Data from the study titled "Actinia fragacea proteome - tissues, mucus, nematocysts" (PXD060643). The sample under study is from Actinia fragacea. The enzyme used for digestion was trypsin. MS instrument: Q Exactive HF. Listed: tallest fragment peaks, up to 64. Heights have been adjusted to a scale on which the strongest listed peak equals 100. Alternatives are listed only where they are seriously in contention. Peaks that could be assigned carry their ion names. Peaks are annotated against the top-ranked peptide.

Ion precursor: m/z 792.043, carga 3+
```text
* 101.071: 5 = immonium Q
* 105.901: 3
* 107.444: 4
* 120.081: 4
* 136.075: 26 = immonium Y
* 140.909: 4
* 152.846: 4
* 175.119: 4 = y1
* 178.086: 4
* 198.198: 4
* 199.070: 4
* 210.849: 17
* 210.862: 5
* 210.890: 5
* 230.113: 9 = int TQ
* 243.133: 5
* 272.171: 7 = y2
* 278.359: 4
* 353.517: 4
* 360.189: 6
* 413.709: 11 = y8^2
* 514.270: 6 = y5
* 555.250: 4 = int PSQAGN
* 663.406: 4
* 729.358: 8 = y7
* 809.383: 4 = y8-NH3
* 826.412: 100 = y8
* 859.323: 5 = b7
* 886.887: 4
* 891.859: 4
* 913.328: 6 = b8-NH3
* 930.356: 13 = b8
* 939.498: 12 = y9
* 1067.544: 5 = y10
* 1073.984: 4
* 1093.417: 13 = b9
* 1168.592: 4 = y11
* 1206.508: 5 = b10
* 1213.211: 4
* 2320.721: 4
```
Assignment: M[Oxidation]NGYYDVAYITQIPSQAGNPR (secure, 99%)
Chemical formula: C104H156N28O34S | Monoisotopic mass: 2373.1059 Da | Intensity explained: 71% | Bonds covered: 11 of 20 | Observed mass: 2373.107 Da | Residues whose order the peaks leave open: M1-V7, S15-Q16, A17-N19